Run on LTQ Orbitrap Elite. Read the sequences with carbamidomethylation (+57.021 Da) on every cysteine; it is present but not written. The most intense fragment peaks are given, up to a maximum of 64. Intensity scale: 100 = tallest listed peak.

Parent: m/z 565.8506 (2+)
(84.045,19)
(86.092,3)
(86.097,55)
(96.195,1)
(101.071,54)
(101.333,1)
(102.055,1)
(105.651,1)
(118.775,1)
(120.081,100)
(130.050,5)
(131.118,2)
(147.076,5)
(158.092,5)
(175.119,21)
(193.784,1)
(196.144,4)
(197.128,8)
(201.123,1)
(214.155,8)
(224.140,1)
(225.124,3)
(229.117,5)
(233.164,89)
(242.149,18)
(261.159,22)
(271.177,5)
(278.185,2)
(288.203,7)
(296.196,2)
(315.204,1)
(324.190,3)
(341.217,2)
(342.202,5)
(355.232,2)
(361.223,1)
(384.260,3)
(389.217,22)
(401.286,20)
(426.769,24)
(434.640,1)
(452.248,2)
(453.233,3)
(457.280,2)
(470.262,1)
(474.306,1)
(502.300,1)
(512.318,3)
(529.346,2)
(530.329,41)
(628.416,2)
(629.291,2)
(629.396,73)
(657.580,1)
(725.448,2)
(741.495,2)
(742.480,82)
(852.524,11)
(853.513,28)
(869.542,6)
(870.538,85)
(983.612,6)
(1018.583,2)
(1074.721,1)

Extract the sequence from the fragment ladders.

The precursor is at m/z 565.8506, its charge is 2+, and its neutral mass is 1129.687 Da.

y series read C-terminus first; origin at water plus a proton (19.018):
y1 175.119: +156.101 = R
y2 288.203: +113.084 = L/I
y3 401.286: +113.083 = L/I
y4 530.329: +129.043 = maybe E
y5 629.396: +99.067 = V
y6 742.480: +113.084 = L/I
y7 870.538: +128.058 = Q
From the last y ion up to MH+: 260.16 = a mass that would fit F + L/I

b ions in order from the N-terminus, measured from a proton (1.007):
b2 261.159: +260.152 = a mass that would fit F + L/I
b3 389.217: +128.058 = Q
b4 502.300: +113.083 = L/I

Putting the steps together: <gap 260.152>QLV<gap 129.043>LLR. This is not a full sequence. Any L could be I.

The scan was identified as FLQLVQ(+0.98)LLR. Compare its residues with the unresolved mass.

260.152 = FL (calculated 260.152)
129.043 = Q(+0.98) (calculated 129.043)
Total: 1129.686 Da calculated, 1129.687 Da from the precursor.

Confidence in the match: 99%
Ion assignments:
imm(Q-NH3)	84.045
imm(L/I)	86.097
imm(Q)	101.071
imm(F)	120.081
y1-NH3	158.092
y1	175.119
int VQ(+0.98)-CO	201.123
int LQ-CO	214.155
int VQ(+0.98)	229.117
a2	233.164
int LQ	242.149
b2	261.159
y2-NH3	271.177
y2	288.203
y5^2	315.204
int QLV	341.217
int LVQ(+0.98)	342.202
int LQL	355.232
a3	361.223
y3-NH3	384.260
b3	389.217
y3	401.286
int QLVQ(+0.98)	470.262
a4	474.306
b4	502.300
y4-H2O	512.318
y4	530.329
y5	629.396
y6-NH3	725.448
y6	742.480
y7-NH3	853.513
y7	870.538